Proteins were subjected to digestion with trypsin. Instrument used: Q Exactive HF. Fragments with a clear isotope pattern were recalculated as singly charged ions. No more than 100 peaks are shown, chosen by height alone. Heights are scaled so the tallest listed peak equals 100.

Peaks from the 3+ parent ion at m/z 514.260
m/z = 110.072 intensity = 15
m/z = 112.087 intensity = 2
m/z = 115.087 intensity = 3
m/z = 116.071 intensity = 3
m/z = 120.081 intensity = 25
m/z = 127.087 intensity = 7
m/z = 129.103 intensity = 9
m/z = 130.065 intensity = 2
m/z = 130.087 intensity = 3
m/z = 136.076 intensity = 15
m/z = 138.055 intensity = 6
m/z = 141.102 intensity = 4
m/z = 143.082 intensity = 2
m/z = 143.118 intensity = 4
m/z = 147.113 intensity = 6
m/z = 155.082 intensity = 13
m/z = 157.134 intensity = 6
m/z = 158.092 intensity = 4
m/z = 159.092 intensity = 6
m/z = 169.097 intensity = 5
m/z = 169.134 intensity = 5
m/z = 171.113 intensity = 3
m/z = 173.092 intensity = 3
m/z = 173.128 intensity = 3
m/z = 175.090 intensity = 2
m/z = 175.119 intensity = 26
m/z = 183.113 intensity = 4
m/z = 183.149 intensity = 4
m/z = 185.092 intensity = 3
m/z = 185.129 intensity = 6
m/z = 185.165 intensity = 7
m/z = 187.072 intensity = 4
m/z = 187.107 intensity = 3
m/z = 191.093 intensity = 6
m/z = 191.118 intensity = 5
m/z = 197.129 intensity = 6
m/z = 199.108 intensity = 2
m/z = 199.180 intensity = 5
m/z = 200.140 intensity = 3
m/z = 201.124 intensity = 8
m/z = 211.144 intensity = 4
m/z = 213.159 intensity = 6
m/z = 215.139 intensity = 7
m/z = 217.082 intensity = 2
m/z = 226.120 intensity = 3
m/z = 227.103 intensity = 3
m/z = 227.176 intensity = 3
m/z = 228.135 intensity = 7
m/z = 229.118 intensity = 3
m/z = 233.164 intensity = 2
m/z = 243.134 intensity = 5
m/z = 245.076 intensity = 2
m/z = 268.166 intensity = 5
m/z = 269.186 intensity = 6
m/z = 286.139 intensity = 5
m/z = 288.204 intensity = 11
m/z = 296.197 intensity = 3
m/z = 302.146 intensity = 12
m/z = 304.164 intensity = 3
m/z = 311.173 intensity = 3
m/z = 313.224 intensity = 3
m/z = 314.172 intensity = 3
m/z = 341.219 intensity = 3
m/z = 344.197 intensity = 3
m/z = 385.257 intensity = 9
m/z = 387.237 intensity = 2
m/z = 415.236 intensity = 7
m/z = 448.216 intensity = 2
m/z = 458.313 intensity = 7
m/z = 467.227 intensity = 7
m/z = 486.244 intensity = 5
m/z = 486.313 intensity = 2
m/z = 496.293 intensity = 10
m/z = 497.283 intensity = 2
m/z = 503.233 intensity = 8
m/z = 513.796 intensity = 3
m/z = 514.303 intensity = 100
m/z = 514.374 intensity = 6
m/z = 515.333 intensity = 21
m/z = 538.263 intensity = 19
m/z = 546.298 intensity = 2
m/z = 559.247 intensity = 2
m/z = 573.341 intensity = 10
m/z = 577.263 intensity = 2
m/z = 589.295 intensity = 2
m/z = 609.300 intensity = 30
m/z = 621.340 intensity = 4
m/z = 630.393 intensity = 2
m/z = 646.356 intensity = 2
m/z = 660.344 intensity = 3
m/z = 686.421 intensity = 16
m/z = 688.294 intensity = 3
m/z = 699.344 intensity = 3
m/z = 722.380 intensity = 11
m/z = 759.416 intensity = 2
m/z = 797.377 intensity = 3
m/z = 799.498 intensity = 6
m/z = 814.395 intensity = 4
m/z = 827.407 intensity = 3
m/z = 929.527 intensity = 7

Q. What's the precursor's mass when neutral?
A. The value is 1539.758 Da, the product of (m/z − 1.00728) and 3.

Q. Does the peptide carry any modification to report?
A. No, none.

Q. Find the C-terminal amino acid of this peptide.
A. R (arginine).

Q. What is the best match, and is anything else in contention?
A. FATAADELLAAYER 99%

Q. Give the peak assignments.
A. 175.119: y1; 304.164: y2; 467.227: y3; 538.263: y4; 609.300: y5; 722.380: y6; 577.263: b6; 158.092: y1-NH3; 559.247: b6-H2O; 688.294: b7-H2O; 191.118: a2; 112.087: imm R-NH3; 120.081: imm F; 136.076: imm Y